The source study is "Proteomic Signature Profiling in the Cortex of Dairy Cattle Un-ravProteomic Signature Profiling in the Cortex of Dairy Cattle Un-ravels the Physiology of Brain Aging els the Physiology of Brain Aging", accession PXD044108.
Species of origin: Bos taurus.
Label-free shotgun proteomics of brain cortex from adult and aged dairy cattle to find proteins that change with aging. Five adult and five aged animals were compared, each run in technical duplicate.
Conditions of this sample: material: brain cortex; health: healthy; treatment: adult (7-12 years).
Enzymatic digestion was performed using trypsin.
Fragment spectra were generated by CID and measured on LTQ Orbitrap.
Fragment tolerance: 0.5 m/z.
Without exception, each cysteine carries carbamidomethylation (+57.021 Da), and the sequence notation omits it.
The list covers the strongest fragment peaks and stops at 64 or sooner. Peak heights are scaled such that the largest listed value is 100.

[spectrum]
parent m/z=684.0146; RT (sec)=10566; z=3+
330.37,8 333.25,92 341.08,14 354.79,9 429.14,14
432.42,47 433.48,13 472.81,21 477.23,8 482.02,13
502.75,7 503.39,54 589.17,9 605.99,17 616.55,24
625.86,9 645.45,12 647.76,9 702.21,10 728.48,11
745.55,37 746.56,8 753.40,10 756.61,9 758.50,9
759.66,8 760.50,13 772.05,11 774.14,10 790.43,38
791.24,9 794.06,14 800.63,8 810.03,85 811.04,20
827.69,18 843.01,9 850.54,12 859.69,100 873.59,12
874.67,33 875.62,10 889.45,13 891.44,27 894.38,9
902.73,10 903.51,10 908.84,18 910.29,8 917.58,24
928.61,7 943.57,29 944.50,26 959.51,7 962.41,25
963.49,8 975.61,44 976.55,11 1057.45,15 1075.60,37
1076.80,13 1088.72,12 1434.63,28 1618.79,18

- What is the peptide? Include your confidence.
  SEMEEALTAITEELAVSVK [0.99]

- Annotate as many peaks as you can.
  333.25 [y(3)]; 432.42 [y(4)]; 503.39 [y(5)]; 616.55 [y(6)]; 745.55 [y(7)]; 874.67 [y(8)]; 975.61 [y(9)]; 1088.72 [y(10)]; 917.58 [y(17)(2+)]; 477.23 [b(4)]; 790.43 [b(7)]; 891.44 [b(8)]; 962.41 [b(9)]; 482.02 [b(9)(2+)]; 1075.60 [b(10)]; 1434.63 [b(13)]; 1618.79 [b(15)]; 810.03 [b(15)(2+)]; 859.69 [b(16)(2+)]; 728.48 [y(7)-NH3]; 843.01 [y(16)-H2O(2+)]; 472.81 [b(9)-H2O(2+)]; 850.54 [b(16)-H2O(2+)]; 943.57 [b(18)-H2O(2+)]; 433.48 [y(4) 13C]; 746.56 [y(7) 13C]; 791.24 [b(7) 13C]; 875.62 [y(8) 13C]; 963.49 [b(9) 13C]; 976.55 [y(9) 13C]; 1076.80 [b(10) 13C]